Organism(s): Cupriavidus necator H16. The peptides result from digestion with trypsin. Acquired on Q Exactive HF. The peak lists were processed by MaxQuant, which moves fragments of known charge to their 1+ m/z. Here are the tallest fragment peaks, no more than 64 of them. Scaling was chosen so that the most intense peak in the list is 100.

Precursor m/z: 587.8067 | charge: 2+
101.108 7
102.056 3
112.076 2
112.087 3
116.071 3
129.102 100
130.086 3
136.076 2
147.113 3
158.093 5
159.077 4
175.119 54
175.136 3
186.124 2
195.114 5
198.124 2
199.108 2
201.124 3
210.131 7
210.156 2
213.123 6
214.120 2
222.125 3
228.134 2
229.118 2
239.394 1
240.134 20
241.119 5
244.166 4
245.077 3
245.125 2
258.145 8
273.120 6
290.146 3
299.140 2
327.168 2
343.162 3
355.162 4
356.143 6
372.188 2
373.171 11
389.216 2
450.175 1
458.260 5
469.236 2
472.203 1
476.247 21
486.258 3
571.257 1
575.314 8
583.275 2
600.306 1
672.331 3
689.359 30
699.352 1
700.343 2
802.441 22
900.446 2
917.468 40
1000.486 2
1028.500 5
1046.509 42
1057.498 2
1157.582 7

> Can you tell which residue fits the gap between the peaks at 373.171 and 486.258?
They sit 113.087 apart, and that matches leucine or isoleucine (L/I) (residue mass 113.084).

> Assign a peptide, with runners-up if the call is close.
KEDINVSVDR [confident, 99%]

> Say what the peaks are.
101.108  a1
102.056  E immonium
112.087  R-NH3 immonium
158.093  y1-NH3
175.119  y1
186.124  int(NV-CO)
201.124  int(DI-CO)
214.120  int(NV)
228.134  int(IN)
229.118  int(DI)
240.134  b2-H2O
241.119  b2-NH3
245.077  int(ED)
258.145  b2
273.120  y2-NH3
290.146  y2
343.162  int(DIN)
355.162  b3-H2O
356.143  b3-NH3
372.188  y3-NH3
373.171  b3
389.216  y3
458.260  a4
472.203  int(EDIN)
476.247  y4
486.258  b4
575.314  y5
583.275  b5-NH3
672.331  y6-NH3
689.359  y6
802.441  y7
900.446  y8-NH3
917.468  y8
1000.486  b9
1028.500  y9-H2O
1046.509  y9

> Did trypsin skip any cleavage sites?
n = 1; after K1.

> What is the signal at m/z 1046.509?
m/z 1046.509 represents y9, namely the last 9 residues (EDINVSVDR), charge 1+.